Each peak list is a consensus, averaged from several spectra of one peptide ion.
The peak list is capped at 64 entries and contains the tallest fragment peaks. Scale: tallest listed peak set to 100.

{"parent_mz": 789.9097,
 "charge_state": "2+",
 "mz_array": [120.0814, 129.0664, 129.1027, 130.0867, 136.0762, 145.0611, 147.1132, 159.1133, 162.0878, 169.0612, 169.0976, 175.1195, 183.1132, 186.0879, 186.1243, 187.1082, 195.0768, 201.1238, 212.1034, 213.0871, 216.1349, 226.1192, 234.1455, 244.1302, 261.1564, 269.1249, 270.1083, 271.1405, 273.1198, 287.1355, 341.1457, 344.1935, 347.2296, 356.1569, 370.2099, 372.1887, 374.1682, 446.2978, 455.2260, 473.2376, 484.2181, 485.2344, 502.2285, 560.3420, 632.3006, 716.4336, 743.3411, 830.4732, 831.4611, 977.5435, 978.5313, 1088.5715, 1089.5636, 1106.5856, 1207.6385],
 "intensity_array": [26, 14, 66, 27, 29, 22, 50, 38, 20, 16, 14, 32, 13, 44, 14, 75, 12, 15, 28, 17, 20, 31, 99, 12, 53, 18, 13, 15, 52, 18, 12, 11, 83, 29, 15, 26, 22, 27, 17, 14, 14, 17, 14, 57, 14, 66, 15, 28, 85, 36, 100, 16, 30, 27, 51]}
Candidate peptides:
1) VSGQTQFN[Deamidated]GVNVLSK (confidence 99%)
Mods: deamidation on N8
Formula: C68H111N19O24
Theoretical neutral mass: 1577.8049 Da
Share of listed intensity explained: 75%
Bond coverage: 12 of 14
Order taken from the database: V1-S2, G9-V10
Annotation: 147.1132 -> y1, 234.1455 -> y2, 347.2296 -> y3, 446.2978 -> y4, 560.3420 -> y5, 716.4336 -> y7, 831.4611 -> y8, 978.5313 -> y9, 1106.5856 -> y10, 1207.6385 -> y11, 187.1082 -> b2, 244.1302 -> b3, 372.1887 -> b4, 473.2376 -> b5, 129.1027 -> y1-H2O, 130.0867 -> y1-NH3, 1088.5715 -> y10-H2O, 1089.5636 -> y10-NH3, 169.0976 -> b2-H2O, 226.1192 -> b3-H2O, 455.2260 -> b5-H2O, 159.1133 -> a2, 216.1349 -> a3, 344.1935 -> a4, 145.0611 -> SG internal, 183.1132 -> LS-H2O internal, 186.0879 -> GQ internal, 201.1238 -> LS internal, 269.1249 -> GQT-H2O internal, 271.1405 -> GVN internal, 273.1198 -> SGQ internal, 287.1355 -> GQT internal, 370.2099 -> GVNV internal, 374.1682 -> SGQT internal, 120.0814 -> imm F

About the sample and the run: The origin of the sample is Escherichia coli. Fragmentation method: HCD.